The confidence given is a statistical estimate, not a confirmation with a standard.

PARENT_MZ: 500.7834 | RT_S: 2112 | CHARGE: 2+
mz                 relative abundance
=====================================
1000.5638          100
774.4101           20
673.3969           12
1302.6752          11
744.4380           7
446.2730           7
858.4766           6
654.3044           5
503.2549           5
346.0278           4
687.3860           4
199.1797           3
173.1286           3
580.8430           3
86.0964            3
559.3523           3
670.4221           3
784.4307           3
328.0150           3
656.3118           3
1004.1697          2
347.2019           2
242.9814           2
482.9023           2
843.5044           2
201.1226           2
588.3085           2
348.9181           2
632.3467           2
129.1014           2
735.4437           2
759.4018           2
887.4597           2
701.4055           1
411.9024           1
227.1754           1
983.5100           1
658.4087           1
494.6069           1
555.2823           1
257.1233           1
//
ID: AANANIVTAR - 90%
PTMs: none
Theoretical neutral mass: 999.5461 Da
Mass error: +6.1 ppm
Explained intensity: 18%
Backbone bonds with an ion: 6 of 9
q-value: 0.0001
Neutral mass: 999.552 Da
Order not fixed by the main ion series: T8-R10
Peak labels: y(6) = 673.3969 | y(7) = 744.4380 | y(4) = 446.2730 | y(8) = 858.4766 | imm(L/I) = 86.0964 | y(5) = 559.3523 | y(3) = 347.2019 | b(6) = 555.2823 | b(3) = 257.1233

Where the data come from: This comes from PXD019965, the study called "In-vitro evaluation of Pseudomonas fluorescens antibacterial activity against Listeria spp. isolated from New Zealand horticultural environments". The sample was sourced from Pseudomonas fluorescens. Conditions of this sample: material: cells; medium: BHI broth; time: 24 h growth; extract: whole-cell lysate, tryptic digest. Digestion protease: trypsin. The instrument was TripleTOF 6600.